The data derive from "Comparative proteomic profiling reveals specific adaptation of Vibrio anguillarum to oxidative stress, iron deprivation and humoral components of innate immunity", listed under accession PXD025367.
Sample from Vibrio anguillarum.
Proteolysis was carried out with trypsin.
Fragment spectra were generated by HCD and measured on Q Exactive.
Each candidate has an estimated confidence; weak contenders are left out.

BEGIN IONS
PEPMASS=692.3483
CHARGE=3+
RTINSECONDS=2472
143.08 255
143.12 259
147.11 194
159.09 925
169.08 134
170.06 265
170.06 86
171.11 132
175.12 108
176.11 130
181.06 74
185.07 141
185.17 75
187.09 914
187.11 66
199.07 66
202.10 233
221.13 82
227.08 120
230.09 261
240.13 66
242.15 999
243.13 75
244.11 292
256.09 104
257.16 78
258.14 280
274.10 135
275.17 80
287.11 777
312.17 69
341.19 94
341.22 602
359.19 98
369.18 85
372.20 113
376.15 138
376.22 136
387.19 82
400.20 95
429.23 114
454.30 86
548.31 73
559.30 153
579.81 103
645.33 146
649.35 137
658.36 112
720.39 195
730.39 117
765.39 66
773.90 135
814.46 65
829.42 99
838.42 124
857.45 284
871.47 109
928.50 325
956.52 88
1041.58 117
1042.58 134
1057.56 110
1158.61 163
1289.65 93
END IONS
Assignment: (carb)-WGIESGLMTTVHATTATQK
Assignment confidence: 70%
Other contenders: other (prob. 30%)
Fragment ions: 159.09 immonium W, 287.11 b2, 857.45 y8, 258.14 y2-NH3, 230.09 b1, 143.12 GI-CO internal, 202.10 a1, 720.39 y7, 147.11 y1, 1158.61 y11, 645.33 y12²⁺, 649.35 y6, 376.22 y3, 773.90 y15²⁺, 274.10 ESG internal, 171.11 GI internal, 838.42 y16²⁺, 730.39 y14²⁺, 429.23 y8²⁺, 372.20 a3, 1057.56 y10, 256.09 ESG-H2O internal, 579.81 y11²⁺, 829.42 y16-H2O²⁺, 359.19 y3-NH3, 400.20 b3, 1289.65 y12, 956.52 y9, 387.19 GIES internal, 275.17 y2, 257.16 y2-H2O, 243.13 IE internal, 548.31 y5